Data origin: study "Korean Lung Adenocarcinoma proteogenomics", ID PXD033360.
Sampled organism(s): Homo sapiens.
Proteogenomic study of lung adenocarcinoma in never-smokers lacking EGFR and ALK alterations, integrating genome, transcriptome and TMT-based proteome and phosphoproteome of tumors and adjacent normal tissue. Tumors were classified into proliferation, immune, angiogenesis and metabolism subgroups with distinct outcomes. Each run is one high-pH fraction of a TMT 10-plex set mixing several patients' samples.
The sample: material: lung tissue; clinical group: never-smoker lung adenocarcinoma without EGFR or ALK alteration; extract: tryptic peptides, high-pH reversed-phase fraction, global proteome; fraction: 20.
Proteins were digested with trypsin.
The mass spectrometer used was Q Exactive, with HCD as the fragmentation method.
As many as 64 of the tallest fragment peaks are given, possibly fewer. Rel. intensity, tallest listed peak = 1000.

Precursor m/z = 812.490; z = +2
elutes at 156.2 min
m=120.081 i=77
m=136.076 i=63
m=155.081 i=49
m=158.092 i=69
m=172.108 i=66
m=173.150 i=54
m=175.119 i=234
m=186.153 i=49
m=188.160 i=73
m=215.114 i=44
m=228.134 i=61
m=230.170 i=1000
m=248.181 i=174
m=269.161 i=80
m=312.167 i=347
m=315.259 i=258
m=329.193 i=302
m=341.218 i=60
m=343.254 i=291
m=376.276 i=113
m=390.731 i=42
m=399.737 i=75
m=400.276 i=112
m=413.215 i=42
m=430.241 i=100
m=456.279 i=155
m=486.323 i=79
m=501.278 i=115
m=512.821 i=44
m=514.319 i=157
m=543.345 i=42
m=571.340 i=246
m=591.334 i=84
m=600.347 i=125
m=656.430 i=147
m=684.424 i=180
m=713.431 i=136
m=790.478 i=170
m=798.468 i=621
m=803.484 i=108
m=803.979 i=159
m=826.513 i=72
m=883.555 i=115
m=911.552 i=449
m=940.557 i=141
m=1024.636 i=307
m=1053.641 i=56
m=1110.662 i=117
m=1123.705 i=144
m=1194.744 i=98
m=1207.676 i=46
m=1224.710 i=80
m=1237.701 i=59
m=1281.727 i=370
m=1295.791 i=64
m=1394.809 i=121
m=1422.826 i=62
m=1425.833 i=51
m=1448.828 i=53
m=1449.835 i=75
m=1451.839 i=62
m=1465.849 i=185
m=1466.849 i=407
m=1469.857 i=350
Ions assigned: 230.170 (cleaved tag), 798.468 (b6), 911.552 (b7), 1281.727 (y13), 312.167 (y3-NH3), 1024.636 (b8), 329.193 (y3), 343.254 (b1), 315.259 (a1), 571.340 (b4), 175.119 (y1), 684.424 (b5), 803.979 (p-NH3++), 514.319 (b3), 656.430 (a5), 1123.705 (b9), 940.557 (y9), 713.431 (y7), 600.347 (y6), 1110.662 (y11), 501.278 (y5), 883.555 (a7), 400.276 (b2), 803.484 (p-H2O++), 430.241 (y4), 1194.744 (b10), 1224.710 (y12), 486.323 (a3), 826.513 (y8), 158.092 (y1-NH3), 1295.791 (b11), 228.134 (int IN), 341.218 (int INI), 1053.641 (y10), 155.081 (int PG), 1207.676 (y12-NH3), 215.114 (y2-NH3), 543.345 (a4), 413.215 (y4-NH3)
What it could be:
1. (tmt)-LGNGINIIVATPGR, probability 99%
Modifications: a TMT 6/10/11-plex tag on the N-terminus; Explained intensity: 72%; Protein match: ATP-dependent RNA helicase DDX18 (DDX18, Q9NVP1); Position in protein: 298-311; Organism: Homo sapiens